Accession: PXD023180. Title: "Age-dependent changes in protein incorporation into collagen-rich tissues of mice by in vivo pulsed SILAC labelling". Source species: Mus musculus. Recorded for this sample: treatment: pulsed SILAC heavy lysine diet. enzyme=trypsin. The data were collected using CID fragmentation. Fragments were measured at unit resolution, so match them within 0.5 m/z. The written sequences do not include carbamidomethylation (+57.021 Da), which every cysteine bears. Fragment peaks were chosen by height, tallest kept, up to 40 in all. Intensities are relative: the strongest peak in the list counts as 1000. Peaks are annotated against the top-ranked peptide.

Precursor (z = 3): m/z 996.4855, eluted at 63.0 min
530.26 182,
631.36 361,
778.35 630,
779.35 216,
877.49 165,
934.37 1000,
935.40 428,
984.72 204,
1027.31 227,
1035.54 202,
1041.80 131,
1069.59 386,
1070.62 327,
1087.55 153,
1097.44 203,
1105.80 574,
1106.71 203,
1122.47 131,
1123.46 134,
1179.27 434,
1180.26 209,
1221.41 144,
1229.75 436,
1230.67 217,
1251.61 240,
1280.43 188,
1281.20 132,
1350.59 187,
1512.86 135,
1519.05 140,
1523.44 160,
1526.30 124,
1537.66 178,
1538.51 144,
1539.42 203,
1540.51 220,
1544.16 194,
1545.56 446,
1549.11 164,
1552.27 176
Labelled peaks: y4 (530.26); y5 +T (631.36); y6 +F (778.35); y7 +V (877.49); y8 +G (934.37); y9 +T (1035.54); y10 +S (1122.47); y11 +E (1251.61); y12 +V (1350.59); b21^2+ (1105.80); b22^2+ +F (1179.27); b23^2+ +T (1229.75); b19^2+ or y19-NH3^2+ (1027.31); b24^2+ or y23^2+ (1280.43); y6 M+1 (779.35); y8 M+1 (935.40)
Peptide matches:
  DPTNIK(+6.02)WGEAGAEYVVESTGVFTTM(+15.99)EK(+6.02) (90%)
Modifications: a heavy SILAC label on K6, oxidation on M25 and a heavy SILAC label on K27
Molecular formula: C119[13C]12H199N31O46S
Precursor error: +1.3 ppm
Bond coverage: 9 of 26
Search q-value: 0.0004
Neutral mass: 2986.435 Da